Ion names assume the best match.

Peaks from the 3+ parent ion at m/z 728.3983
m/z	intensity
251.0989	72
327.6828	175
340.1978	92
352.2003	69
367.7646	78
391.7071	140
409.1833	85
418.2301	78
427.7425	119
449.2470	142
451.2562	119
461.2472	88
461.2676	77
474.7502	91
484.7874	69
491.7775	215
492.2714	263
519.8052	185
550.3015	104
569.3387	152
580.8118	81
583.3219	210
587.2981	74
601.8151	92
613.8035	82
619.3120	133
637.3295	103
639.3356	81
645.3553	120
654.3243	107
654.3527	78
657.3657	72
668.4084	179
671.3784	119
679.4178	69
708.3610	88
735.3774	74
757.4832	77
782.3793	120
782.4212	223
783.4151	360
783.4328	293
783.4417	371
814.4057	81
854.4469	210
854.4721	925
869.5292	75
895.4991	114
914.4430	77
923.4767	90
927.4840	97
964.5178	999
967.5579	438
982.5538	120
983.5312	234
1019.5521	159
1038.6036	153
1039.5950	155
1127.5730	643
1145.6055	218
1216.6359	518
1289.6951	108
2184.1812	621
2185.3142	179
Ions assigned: 569.3387: y(5), 668.4084: y(6) +V, 783.4328: y(7) +D, 854.4721: y(8) +A, 427.7425: y(8)^2, 967.5579: y(9) +L, 1038.6036: y(10) +A, 519.8052: y(10)^2, 583.3219: b(5), 654.3527: b(6) +A, 327.6828: b(6)^2, 782.4212: b(7) +Q, 391.7071: b(7)^2, 895.4991: b(8) +L, 491.7775: b(9)^2 +S, 1145.6055: b(10) +Y, 1216.6359: b(11) +A, 983.5312: b(18)^2, 637.3295: b(6)-17, 964.5178: b(9)-18, 1127.5730: b(10)-18, 352.2003: THL internal
Candidate: RPLTDAQLSYALADVTHLAK, 99%
Modifications: none
Precursor mass error: -0.7 ppm
Explained intensity: 54%
Species: Caulobacter vibrioides
Neutral mass: 2182.173 Da
Stretches of unproven order: R1-D5, T16-L18, A19-K20

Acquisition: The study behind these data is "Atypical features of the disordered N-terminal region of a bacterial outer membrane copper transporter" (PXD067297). Sampled organism(s): Caulobacter vibrioides NA1000. The proteins had been digested by trypsin. The instrument used was timsTOF Pro.